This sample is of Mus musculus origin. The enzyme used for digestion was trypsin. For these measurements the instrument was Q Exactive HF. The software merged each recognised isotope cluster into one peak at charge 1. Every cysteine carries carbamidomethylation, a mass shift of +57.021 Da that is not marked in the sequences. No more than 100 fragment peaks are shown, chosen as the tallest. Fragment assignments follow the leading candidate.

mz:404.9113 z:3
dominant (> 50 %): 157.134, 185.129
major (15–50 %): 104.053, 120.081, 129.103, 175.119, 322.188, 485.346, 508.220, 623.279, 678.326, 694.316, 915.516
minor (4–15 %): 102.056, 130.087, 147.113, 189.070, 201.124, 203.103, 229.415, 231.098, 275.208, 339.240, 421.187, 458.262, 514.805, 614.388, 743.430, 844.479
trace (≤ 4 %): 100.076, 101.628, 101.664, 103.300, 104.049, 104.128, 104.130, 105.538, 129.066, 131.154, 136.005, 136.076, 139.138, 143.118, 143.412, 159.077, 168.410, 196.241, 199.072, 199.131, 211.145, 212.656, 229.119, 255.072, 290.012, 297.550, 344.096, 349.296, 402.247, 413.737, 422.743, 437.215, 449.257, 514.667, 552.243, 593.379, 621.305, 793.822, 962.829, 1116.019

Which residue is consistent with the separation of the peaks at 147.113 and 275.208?
The match is lysine (K): gap 128.095, residue mass 128.095.

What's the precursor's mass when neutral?
1211.712 Da, calculated as (m/z − 1.00728) × 3.

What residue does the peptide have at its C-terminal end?
Lysine, symbol K.

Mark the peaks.
147.11 -> y1 +K, 275.21 -> y2 +K, 485.35 -> y4 +PI, 614.39 -> y5 +E, 743.43 -> y6 +E, 844.48 -> y7 +T, 422.74 -> y7++, 915.52 -> y8 +A, 458.26 -> y8++, 514.81 -> y9++ +L, 185.13 -> b2 +LA, 129.10 -> y1-H2O, 130.09 -> y1-NH3, 413.74 -> y7-H2O++, 449.26 -> y8-H2O++, 157.13 -> a2, 203.10 -> TE-CO internal, 211.15 -> PI internal, 231.10 -> TE internal, 339.24 -> PIK internal, 102.06 -> imm(E)

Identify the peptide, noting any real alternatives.
LALATEEPIKK, 0.99

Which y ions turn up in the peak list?
y1, y2, y4, y5, y6, y7, y8 and y9.

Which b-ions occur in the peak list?
b2.

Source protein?
Ectonucleotide pyrophosphatase/phosphodiesterase family member 3 (Enpp3, Q6DYE8), residues 5 to 15.

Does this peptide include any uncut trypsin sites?
Yes; the enzyme missed 1, after K10.